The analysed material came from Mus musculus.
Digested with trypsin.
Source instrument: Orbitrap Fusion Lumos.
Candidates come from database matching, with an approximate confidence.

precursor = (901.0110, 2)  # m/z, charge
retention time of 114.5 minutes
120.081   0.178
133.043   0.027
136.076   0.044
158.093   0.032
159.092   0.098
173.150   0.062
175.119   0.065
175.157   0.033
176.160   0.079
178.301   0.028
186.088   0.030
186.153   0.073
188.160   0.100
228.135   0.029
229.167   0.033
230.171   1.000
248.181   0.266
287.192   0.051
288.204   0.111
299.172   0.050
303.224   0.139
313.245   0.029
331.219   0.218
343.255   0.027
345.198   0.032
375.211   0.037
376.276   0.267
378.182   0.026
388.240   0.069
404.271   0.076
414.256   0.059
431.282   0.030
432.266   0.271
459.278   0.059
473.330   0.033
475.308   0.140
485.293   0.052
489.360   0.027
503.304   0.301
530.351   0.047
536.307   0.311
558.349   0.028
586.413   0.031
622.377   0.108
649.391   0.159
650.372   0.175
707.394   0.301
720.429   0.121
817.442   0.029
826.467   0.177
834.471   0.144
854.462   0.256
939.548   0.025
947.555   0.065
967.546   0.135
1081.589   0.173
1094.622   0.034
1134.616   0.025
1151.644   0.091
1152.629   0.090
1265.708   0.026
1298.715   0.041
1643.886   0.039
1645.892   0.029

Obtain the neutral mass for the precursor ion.
Using (m/z − 1.00728) × 2, the mass is 1800.007 Da.

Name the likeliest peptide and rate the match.
1. [+229.1629]-TTAFGFLNALC[+57.0215]K[+229.1629] 0.99

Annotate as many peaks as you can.
230.171 [whole tag], 536.307 [y2], 503.304 [b3], 707.394 [b5], 432.266 [b2], 376.276 [y1], 854.462 [b6], 331.219 [b1], 120.081 [imm. F], 826.467 [a6], 650.372 [b4], 1081.589 [b8], 649.391 [y3], 834.471 [y5], 475.308 [a3], 303.224 [a1], 967.546 [b7], 720.429 [y4], 622.377 [a4], 1151.644 [y8], 1152.629 [b9], 404.271 [a2], 947.555 [y6], 414.256 [b2-H2O], 485.293 [b3-H2O], 299.172 [int. LNA], 1298.715 [y9], 1094.622 [y7], 158.093 [int. NA-CO], 186.088 [int. NA], 228.135 [int. LN], 817.442 [y5-NH3], 133.043 [imm. C(cam)], 1265.708 [b10], 1134.616 [b9-H2O], 939.548 [a7]